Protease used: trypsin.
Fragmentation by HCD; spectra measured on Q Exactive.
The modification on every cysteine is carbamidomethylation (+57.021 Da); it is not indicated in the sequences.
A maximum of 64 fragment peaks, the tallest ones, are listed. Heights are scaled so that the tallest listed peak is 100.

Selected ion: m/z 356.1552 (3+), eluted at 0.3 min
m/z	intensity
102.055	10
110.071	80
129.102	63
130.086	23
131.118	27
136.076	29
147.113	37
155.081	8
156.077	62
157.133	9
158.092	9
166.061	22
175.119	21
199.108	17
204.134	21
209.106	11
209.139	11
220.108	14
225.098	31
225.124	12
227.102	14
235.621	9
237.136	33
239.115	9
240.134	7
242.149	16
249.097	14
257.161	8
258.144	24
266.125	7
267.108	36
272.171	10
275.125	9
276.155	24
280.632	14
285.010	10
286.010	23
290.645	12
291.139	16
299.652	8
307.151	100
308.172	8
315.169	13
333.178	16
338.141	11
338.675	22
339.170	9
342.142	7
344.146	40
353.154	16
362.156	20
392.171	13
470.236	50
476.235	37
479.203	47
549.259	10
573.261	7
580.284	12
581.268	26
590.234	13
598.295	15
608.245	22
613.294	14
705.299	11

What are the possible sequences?
SHHPESGCR
Chance of being right: 0.99

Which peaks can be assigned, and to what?
imm. E (102.06), imm. H (110.07), y1-NH3+ (158.09), y1+ (175.12), b2+ (225.10), b3-H2O+ (344.15), y6++ (353.15), b3+ (362.16), y3+ (392.17), y4+ (479.20), y5-H2O+ (590.23), y5+ (608.25), y6+ (705.30)

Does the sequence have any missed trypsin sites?
Zero.

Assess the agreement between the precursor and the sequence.
+2.6 ppm, based on a calculated m/z of 356.1543.